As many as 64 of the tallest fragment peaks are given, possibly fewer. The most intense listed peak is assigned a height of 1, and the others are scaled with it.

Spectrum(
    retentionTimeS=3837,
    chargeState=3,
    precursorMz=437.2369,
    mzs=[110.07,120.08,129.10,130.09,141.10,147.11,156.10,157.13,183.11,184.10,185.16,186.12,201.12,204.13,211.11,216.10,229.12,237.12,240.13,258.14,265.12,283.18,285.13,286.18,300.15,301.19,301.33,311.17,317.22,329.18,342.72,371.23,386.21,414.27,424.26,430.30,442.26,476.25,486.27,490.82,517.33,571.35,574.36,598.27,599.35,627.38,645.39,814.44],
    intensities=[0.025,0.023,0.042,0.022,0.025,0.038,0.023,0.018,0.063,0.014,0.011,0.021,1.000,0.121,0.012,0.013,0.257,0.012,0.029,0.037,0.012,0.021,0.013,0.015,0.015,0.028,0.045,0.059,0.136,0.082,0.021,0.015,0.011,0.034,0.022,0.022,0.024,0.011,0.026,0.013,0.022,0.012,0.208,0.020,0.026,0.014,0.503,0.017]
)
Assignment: LTRDLLNCSFK (0.90)
Monoisotopic mass: 1308.6860 Da; Share of listed intensity explained: 7%; Protein match: Nicotinamide phosphoribosyltransferase (Nampt, Q99KQ4); Observed mass: 1308.689 Da; Order not shown by the fragments: L1-R3, N7-F10
Ion assignments: 120.08 = F immonium, 129.10 = y1-H2O, 130.09 = y1-NH3, 147.11 = y1, 186.12 = b3 2+, 486.27 = b4, 571.35 = a5, 598.27 = y5, 599.35 = b5

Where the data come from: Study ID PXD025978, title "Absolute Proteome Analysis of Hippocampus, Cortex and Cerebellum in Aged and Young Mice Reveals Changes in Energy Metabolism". organism=Mus musculus. Conditions of this sample: strain: C57BL/10J; extract: SDS lysate, MED FASP LysC and trypsin digest. Proteolytic enzyme: trypsin. Tandem mass spectra were obtained on Q Exactive HF by means of HCD fragmentation.